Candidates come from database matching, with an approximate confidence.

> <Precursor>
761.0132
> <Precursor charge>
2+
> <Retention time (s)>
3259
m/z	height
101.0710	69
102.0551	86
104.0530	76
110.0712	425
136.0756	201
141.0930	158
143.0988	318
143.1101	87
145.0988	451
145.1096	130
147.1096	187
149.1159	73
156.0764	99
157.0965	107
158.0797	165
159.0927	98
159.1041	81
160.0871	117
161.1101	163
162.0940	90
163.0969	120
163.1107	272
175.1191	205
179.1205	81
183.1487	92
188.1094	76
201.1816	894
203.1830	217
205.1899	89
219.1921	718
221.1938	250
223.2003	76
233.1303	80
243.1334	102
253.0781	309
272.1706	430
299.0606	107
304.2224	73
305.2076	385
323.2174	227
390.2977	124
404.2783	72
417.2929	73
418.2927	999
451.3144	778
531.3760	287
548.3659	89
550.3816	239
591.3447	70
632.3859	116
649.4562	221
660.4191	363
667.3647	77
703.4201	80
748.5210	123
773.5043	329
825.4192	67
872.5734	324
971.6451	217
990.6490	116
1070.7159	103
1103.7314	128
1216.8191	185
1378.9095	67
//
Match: (+304.21)-LIELVVVK(+304.21)
Probability: 99%
Modifications: an iTRAQ 8-plex tag on the N-terminus and an iTRAQ 8-plex tag on K8 | Elemental formula: C58[13C]14H129N15[15N]2O17 | Theoretical neutral mass: 1520.0163 Da | Mass error: -2.9 ppm | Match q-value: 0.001 | Source protein: ubiquitinyl hydrolase 1 (C7M84_018396, A0A423SHS6) | Residues: 122-129 | Protein's organism: Penaeus vannamei | Neutral mass: 1520.012 Da | Stretches of unproven order: none
Ion assignments: 102.0551 -> E immonium, 390.2977 -> a1, 418.2927 -> b1, 451.3144 -> y1, 531.3760 -> b2, 550.3816 -> y2, 649.4562 -> y3, 660.4191 -> b3, 748.5210 -> y4, 773.5043 -> b4, 872.5734 -> b5, 971.6451 -> b6, 990.6490 -> y6, 1070.7159 -> b7, 1103.7314 -> y7

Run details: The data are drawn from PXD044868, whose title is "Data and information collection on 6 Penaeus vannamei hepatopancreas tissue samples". Species: Penaeus vannamei. Experimental condition: material: hepatopancreas; treatment: white spot syndrome virus infection; time: 12 h post infection. The proteins had been digested by trypsin. MS used: Q Exactive HF.